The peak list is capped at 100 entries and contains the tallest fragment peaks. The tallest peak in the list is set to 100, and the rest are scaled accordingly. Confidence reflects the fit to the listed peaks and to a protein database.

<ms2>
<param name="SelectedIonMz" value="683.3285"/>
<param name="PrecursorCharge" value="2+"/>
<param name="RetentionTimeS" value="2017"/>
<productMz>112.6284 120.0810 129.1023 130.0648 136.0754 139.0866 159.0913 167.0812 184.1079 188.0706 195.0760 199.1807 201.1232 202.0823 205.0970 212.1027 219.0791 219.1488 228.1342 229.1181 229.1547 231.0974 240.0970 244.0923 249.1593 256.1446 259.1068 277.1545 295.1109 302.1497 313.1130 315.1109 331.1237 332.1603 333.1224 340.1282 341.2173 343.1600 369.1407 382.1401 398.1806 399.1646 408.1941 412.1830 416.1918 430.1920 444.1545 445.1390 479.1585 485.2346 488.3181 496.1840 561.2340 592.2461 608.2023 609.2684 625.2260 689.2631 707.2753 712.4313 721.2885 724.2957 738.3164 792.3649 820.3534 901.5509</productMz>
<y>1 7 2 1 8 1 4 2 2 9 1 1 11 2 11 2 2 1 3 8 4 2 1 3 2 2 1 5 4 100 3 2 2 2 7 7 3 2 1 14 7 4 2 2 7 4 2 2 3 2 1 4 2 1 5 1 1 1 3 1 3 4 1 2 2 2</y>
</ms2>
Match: VENSMYIINPW
Match probability: 99%
Modified residues: none
Elemental formula: C63H92N14O18S
Theoretical neutral mass: 1364.6435 Da
Precursor mass error: -0.8 ppm
Share of listed intensity explained: 76%
Bonds covered: 8 of 10
Source protein: Protein LEG1 homolog (LEG1, Q6P5S2)
Residues: 45-55
Organism: Homo sapiens
Order not shown by the fragments: V1-E2
Fragment annotation: 136.0754 = Y immonium; 159.0913 = W immonium; 184.1079 = internal NP-CO; 201.1232 = a2; 202.0823 = internal NS; 205.0970 = y1; 212.1027 = internal NP; 219.0791 = internal SM; 228.1342 = internal IN; 229.1181 = b2; 244.0923 = internal EN; 249.1593 = internal YI-CO; 277.1545 = internal YI; 295.1109 = internal MY; 302.1497 = y2; 313.1130 = internal ENS-H2O; 315.1109 = internal NSM-H2O; 331.1237 = internal ENS; 333.1224 = internal NSM; 341.2173 = internal IIN; 343.1600 = b3; 382.1401 = internal SMY; 398.1806 = y3-H2O; 399.1646 = y3-NH3; 408.1941 = internal MYI; 412.1830 = b4-H2O; 416.1918 = y3; 430.1920 = b4; 496.1840 = internal NSMY; 561.2340 = b5; 707.2753 = b6-NH3; 724.2957 = b6; 820.3534 = b7-NH3

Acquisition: The sample was obtained from Homo sapiens. Sample details: material: sputum. Proteins were proteolysed with trypsin. Measured on Q Exactive HF.